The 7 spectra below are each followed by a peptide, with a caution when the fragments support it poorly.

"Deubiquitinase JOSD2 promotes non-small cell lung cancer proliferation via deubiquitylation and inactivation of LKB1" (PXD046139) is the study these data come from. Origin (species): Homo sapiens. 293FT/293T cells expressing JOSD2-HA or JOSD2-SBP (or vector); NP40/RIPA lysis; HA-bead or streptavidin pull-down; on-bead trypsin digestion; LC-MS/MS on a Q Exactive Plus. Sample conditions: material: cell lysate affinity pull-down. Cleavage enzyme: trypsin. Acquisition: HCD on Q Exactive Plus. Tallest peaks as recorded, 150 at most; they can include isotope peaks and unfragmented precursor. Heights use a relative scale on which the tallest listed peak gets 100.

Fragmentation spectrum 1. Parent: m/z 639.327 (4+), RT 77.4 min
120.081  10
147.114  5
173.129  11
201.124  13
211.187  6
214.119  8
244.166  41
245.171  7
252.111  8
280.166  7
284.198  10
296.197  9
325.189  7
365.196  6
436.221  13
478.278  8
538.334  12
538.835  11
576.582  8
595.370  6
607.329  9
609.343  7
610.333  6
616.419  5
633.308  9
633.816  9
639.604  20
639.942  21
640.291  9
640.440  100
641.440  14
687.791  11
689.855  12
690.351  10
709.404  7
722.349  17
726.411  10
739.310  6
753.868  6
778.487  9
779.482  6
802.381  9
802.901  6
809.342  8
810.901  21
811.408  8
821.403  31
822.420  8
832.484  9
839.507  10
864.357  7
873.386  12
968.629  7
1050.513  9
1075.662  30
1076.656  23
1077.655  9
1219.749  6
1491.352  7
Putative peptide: NHLIEDVLNQLSQFENEDLRK
Estimated probability: 0.99
PTMs: none
Order taken from the database: N1-H2, S12-Q13, F14-R20
Annotated peaks: y1+ +K = 147.114; y8+ = 1050.513; y10++ +SQ = 633.308; y11++ +L = 689.855; y12++ +Q = 753.868; y13++ +N = 810.901; b2+ +NH = 252.111; b3+ +L = 365.196; b4+ +I = 478.278; b5+ +E = 607.329; b6+ +D = 722.349; b7+ +V = 821.403; y13-NH3++ = 802.381; imm(F) = 120.081; y11++ M+1 = 690.351; y13++ M+1 = 811.408

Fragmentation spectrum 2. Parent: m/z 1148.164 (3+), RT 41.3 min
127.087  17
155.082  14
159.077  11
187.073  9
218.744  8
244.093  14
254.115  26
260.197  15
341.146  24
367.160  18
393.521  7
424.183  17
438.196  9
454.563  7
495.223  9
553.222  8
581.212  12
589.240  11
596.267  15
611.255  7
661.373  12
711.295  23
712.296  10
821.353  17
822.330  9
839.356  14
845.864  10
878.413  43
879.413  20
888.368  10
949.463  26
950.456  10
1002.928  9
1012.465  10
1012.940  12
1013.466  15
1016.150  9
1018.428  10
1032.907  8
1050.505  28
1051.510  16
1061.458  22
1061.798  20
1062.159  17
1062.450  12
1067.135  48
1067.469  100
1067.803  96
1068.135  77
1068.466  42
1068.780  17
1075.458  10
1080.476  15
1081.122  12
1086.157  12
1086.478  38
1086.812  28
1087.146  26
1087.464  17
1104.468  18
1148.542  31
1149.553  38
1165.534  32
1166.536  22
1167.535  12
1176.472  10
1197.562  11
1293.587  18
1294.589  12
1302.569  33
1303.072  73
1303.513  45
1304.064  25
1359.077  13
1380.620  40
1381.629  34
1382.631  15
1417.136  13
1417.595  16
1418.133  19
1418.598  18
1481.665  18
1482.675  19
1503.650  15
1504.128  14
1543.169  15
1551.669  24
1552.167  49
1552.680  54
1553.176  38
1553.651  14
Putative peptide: DAGPPGDTQPDC(cam)HAPTASWTSQDTAGC(cam)SQWLK
Estimated probability: 0.99
PTMs: carbamidomethylation on C12 and carbamidomethylation on C27
Order taken from the database: D1-A2, P10-A14, P15-S18, G26-C27, S28-W30, L31-K32
Annotated peaks: y2+ +LK = 260.197; y5+ +SQW = 661.373; y7+ +GC(cam) = 878.413; y8+ +A = 949.463; y9+ +T = 1050.505; y10+ +D = 1165.534; y11+ +Q = 1293.587; y12+ +S = 1380.620; y13+ +T = 1481.665; y18++ = 1012.465; y23++ = 1302.569; y25++ +TQ = 1417.136; y28++ +PGD = 1551.669; y29+++ +P = 1067.135; b2+ +DA = 187.073; b3+ +G = 244.093; b4+ +P = 341.146; b5+ +P = 438.196; b6+ +G = 495.223; b8+ +DT = 711.295; b9+ +Q = 839.356; b18++ = 888.368; b21++ +WTS = 1075.458; y28-NH3++ = 1543.169; b9-H2O+ = 821.353; b9-NH3+ = 822.330; a2+ = 159.077; GP-CO internal = 127.087; GP internal = 155.082; PPGD internal = 367.160; PDC(cam)HA internal = 581.212; PPGDTQ internal = 596.267; b8+ M+1 = 712.296; y7+ M+1 = 879.413; y9+ M+1 = 1051.510; y29+++ M+1 = 1067.469; y29+++ M+2 = 1067.803; y29+++ M+3 = 1068.135; y10+ M+1 = 1166.536; y10+ M+2 = 1167.535; y11+ M+1 = 1294.589; y23++ M+1 = 1303.072; y12+ M+1 = 1381.629; y12+ M+2 = 1382.631; y13+ M+1 = 1482.675; y28++ M+1 = 1552.167; y28++ M+2 = 1552.680; y28++ M+3 = 1553.176

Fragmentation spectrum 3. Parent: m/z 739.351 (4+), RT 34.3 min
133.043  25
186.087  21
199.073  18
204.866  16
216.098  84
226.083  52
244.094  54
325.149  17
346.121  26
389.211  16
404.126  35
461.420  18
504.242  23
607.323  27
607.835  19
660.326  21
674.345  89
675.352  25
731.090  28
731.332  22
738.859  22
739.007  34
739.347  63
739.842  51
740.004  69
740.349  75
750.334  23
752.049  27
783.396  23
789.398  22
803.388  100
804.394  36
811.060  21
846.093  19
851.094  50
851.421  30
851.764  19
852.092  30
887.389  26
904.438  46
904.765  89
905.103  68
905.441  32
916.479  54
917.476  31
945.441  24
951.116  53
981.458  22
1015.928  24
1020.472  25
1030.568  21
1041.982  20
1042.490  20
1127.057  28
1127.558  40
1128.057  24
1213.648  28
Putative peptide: NEC(cam)GQLGLGHTESKDDPSLIEGLDNQK
Estimated probability: 0.90
PTMs: carbamidomethylation on C3
Order taken from the database: N1-E2, G4-Q5, G7-L8, G9-D16, P17-L19, G22-L23, N25-K27
Annotated peaks: y3+ +NQK = 389.211; y4+ +D = 504.242; y6+ +GL = 674.345; y7+ +E = 803.388; y8+ +I = 916.479; y11+ +PSL = 1213.648; y11++ = 607.323; y19++ = 1041.982; y21++ +GL = 1127.057; y22+++ +L = 789.398; y24+++ +GQ = 851.094; y25+++ +C(cam) = 904.438; b2+ +NE = 244.094; b3+ +C(cam) = 404.126; b2-H2O+ = 226.083; a2+ = 216.098; precursor++++ = 739.347; GQ internal = 186.087; C(cam)GQ internal = 346.121; imm(C(cam)) = 133.043; y6+ M+1 = 675.352; y7+ M+1 = 804.394; y24+++ M+1 = 851.421; y25+++ M+1 = 904.765; y25+++ M+2 = 905.103; y25+++ M+3 = 905.441; y8+ M+1 = 917.476; y19++ M+1 = 1042.490; y21++ M+1 = 1127.558; y21++ M+2 = 1128.057

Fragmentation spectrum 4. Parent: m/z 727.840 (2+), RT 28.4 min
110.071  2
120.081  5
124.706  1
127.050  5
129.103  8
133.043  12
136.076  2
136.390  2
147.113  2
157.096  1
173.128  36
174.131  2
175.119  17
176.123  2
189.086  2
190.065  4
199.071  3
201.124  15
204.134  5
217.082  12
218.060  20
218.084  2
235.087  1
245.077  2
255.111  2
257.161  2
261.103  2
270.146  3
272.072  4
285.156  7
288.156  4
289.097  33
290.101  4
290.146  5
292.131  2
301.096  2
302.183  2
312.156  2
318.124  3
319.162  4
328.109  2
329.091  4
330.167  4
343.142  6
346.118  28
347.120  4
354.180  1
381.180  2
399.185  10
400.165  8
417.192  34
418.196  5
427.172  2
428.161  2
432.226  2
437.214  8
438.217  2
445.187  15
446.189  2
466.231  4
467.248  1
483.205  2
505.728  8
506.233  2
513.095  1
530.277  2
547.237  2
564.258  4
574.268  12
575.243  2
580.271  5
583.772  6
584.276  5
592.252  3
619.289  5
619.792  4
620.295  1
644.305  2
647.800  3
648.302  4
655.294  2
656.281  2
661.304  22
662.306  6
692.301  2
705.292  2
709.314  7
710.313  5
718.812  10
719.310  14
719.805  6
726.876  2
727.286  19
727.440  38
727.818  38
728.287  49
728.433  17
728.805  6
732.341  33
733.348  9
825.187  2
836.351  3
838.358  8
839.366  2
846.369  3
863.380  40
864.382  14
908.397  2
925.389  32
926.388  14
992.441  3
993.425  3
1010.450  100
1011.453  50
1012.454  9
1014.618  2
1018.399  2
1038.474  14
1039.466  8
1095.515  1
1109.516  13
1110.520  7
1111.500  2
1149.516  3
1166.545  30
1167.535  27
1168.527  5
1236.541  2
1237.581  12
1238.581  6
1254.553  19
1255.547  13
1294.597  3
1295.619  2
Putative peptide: VTSERVENM(ox)SMR
Estimated probability: 0.80
Also possible: VTSERVENMSM(ox)R [0.05]
The site of the modification is ambiguous.
Annotated peaks (best match): y1+ +R = 175.119; y8+ = 1038.474; y10+ +SE = 1254.553; b2+ +VT = 201.124; b3+ +S = 288.156; b4+ +E = 417.192; b10+ = 1149.516; y10-H2O+ = 1236.541; b3-H2O+ = 270.146; b4-H2O+ = 399.185; a2+ = 173.128; precursor-NH3++ = 719.310; a2+ M+1 = 174.131; y1+ M+1 = 176.123; b4+ M+1 = 418.196; precursor-NH3++ M+1 = 719.805; y10+ M+1 = 1255.547

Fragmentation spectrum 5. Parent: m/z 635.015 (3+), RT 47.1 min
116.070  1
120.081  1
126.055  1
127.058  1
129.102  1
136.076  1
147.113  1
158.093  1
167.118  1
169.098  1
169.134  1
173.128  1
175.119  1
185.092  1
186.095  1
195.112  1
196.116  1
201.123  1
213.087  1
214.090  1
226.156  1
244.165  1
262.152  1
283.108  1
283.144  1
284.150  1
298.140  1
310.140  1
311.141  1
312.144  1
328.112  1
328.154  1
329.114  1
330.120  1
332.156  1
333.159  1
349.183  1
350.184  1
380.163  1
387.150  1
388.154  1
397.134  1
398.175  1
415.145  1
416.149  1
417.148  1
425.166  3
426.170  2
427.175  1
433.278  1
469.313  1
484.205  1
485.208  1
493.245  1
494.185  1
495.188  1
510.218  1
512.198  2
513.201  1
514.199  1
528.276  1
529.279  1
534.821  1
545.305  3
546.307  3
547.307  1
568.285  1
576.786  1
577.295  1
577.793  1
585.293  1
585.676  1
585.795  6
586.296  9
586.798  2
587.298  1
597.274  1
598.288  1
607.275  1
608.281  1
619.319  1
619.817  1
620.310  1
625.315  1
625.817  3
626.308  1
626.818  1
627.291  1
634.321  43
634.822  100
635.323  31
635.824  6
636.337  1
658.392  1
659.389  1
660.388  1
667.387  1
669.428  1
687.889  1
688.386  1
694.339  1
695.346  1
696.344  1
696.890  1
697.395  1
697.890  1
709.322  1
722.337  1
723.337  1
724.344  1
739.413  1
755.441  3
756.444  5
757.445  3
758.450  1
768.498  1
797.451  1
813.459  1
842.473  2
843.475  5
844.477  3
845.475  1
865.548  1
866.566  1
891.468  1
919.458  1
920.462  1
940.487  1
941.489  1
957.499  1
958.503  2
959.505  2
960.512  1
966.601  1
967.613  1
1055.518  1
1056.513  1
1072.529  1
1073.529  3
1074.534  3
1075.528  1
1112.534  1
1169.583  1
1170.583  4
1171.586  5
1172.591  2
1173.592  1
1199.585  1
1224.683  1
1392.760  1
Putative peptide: FYSLPAEETPVSLPKPK
Estimated probability: 0.90
PTMs: none
Order taken from the database: F1-Y2, P5-A6, S12-L13, P14-K15
Annotated peaks: y1+ +K = 147.113; y2+ +P = 244.165; y4+ +PK = 469.313; y6+ +SL = 669.428; y7+ +V = 768.498; y8+ +P = 865.548; y8++ = 433.278; y9+ +T = 966.601; y11+ +EE = 1224.683; y13+ +PA = 1392.760; y13++ = 696.890; b2+ +FY = 311.141; b3+ +S = 398.175; y1-H2O+ = 129.102; y2-H2O+ = 226.156; y13-H2O++ = 687.889; b3-H2O+ = 380.163; b4-H2O+ = 493.245; a2+ = 283.144; imm(F) = 120.081; imm(Y) = 136.076; a2+ M+1 = 284.150; b2+ M+1 = 312.144; y13-H2O++ M+1 = 688.386; y13++ M+1 = 697.395

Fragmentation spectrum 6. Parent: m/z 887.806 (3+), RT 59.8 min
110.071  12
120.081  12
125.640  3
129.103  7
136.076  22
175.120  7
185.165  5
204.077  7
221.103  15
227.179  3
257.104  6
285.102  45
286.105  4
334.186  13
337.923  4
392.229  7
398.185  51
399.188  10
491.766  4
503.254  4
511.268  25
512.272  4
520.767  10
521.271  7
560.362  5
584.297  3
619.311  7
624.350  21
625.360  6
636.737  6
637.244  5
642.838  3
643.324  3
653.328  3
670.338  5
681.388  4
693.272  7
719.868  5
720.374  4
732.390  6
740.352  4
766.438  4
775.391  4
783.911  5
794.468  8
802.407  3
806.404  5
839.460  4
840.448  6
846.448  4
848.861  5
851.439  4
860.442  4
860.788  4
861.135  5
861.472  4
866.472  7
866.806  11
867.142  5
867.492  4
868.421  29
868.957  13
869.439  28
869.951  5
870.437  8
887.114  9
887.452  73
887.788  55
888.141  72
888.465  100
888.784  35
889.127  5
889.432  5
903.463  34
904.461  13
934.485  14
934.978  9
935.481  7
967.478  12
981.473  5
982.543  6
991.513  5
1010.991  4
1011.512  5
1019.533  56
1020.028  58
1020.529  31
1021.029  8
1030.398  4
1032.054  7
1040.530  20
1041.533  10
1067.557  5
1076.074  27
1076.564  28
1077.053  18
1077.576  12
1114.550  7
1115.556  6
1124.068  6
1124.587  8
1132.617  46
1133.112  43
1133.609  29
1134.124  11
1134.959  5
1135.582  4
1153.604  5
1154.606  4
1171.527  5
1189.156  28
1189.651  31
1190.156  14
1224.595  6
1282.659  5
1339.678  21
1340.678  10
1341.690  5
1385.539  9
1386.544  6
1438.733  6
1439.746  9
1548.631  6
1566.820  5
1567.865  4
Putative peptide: M(ox)HILLGLMGLQVGELHGNLSQTQR
Estimated probability: 0.99
PTMs: oxidation on M1
Order taken from the database: M1-H2, S20-Q23
Annotated peaks: y1+ +R = 175.120; y5+ = 619.311; y6+ +L = 732.390; y7+ +N = 846.448; y8+ +G = 903.463; y9+ +H = 1040.530; y9++ = 520.767; y10+ +L = 1153.604; y11+ +E = 1282.659; y12+ +G = 1339.678; y12++ = 670.338; y13+ +V = 1438.733; y13++ = 719.868; y14+ +Q = 1566.820; y14++ = 783.911; y15++ +L = 840.448; y16++ +G = 868.957; y17++ +M = 934.485; y19++ +GL = 1019.533; y20++ +L = 1076.074; y21++ +L = 1132.617; y22++ +I = 1189.156; b2+ +M(ox)H = 285.102; b3+ +I = 398.185; b4+ +L = 511.268; b5+ +L = 624.350; b6+ +G = 681.388; b7+ +L = 794.468; b9+ +MG = 982.543; b9++ = 491.766; y10-H2O+ = 1135.582; y14-NH3++ = 775.391; y16-NH3++ = 860.442; y20-NH3++ = 1067.557; b2-CH4SO+ = 221.103; b3-CH4SO+ = 334.186; a2+ = 257.104; precursor-CH4SO+++ = 866.472; imm(H) = 110.071; b2+ M+1 = 286.105; b3+ M+1 = 399.188; b4+ M+1 = 512.272; y9++ M+1 = 521.271; y13++ M+1 = 720.374; precursor-CH4SO+++ M+1 = 866.806; precursor-CH4SO+++ M+2 = 867.142; y8+ M+1 = 904.461; y17++ M+1 = 934.978; y17++ M+2 = 935.481; y19++ M+1 = 1020.028; y19++ M+2 = 1020.529; y19++ M+3 = 1021.029; y9+ M+1 = 1041.533; y21++ M+1 = 1133.112; y21++ M+2 = 1133.609; y10+ M+1 = 1154.606; y22++ M+1 = 1189.651; y22++ M+2 = 1190.156; y12+ M+1 = 1340.678; y12+ M+2 = 1341.690; y13+ M+1 = 1439.746

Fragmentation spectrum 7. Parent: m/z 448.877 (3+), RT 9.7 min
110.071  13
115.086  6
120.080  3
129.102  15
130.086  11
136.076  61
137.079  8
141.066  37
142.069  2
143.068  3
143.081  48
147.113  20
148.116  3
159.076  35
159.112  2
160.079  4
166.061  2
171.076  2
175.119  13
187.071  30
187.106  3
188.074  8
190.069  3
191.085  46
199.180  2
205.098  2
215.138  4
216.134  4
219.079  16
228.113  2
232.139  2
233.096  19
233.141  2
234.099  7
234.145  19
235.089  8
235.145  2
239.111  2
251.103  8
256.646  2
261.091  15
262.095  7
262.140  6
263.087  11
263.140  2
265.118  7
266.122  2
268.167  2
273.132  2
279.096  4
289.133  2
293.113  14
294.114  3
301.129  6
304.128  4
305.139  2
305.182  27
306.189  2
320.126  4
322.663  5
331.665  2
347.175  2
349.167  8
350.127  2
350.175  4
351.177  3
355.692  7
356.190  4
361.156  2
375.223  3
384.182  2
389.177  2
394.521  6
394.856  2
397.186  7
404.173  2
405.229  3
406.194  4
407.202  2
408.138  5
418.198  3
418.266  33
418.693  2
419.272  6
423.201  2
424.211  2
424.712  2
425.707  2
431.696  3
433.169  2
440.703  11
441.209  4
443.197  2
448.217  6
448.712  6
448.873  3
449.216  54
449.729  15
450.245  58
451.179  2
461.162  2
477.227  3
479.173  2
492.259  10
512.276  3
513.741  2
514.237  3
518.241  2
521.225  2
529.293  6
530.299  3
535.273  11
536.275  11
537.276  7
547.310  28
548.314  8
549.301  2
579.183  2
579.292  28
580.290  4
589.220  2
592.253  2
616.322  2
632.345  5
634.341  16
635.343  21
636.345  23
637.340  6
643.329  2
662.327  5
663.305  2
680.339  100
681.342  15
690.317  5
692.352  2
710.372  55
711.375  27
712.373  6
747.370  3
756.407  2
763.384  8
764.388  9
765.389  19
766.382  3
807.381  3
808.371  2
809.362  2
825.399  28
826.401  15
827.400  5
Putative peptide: YHQC(cam)LMHLDK
Estimated probability: 0.90
PTMs: carbamidomethylation on C4
Order taken from the database: Q3-C4
Annotated peaks: y1+ +K = 147.113; y2+ +D = 262.140; y3+ +L = 375.223; y4++ +H = 256.646; y5+ +M = 643.329; y6+ +L = 756.407; y9+++ +HQC(cam) = 394.521; b2+ +YH = 301.129; b4+ +QC(cam) = 589.220; y1-H2O+ = 129.102; y1-NH3+ = 130.086; y8-H2O++ = 513.741; y8-NH3++ = 514.237; a2+ = 273.132; precursor-NH3+++ = 443.197; imm(H) = 110.071; imm(Y) = 136.076; imm(Y) M+1 = 137.079; y1+ M+1 = 148.116; y2+ M+1 = 263.140; y9+++ M+1 = 394.856